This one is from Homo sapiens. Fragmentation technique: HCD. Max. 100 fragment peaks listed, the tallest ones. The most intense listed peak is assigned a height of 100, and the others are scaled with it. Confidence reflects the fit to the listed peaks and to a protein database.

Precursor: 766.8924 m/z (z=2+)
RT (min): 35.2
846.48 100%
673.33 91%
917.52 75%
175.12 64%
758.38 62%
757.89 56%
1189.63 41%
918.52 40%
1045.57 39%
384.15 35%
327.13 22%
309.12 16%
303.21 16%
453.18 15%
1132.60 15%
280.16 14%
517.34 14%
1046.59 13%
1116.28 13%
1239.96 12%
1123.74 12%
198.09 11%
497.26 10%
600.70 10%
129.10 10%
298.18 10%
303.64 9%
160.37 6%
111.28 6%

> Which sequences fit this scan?
QSQGSQAGGSQTLKR
Confidence: very strong
Next best: -

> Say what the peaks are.
* 175.12 = y1
* 303.21 = y2
* 517.34 = y4
* 846.48 = y8
* 917.52 = y9
* 1045.57 = y10
* 1132.60 = y11
* 1189.63 = y12
* 198.09 = b2-H2O
* 327.13 = b3-NH3
* 384.15 = b4-NH3
* 757.89 = parent-H2O++
* 758.38 = parent-NH3++

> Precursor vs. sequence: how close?
The theoretical value, m/z 766.8924, yields a relative error of 0.0 ppm.

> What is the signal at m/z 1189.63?
m/z 1189.63 corresponds to y12, i.e. the last 12 residues (GSQAGGSQTLKR), charge 1+.

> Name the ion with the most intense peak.
m/z 846.48 corresponds to y8, i.e. the last 8 residues (GGSQTLKR), charge 1+.

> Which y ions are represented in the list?
y1, y2, y4, y8, y9, y10, y11 and y12.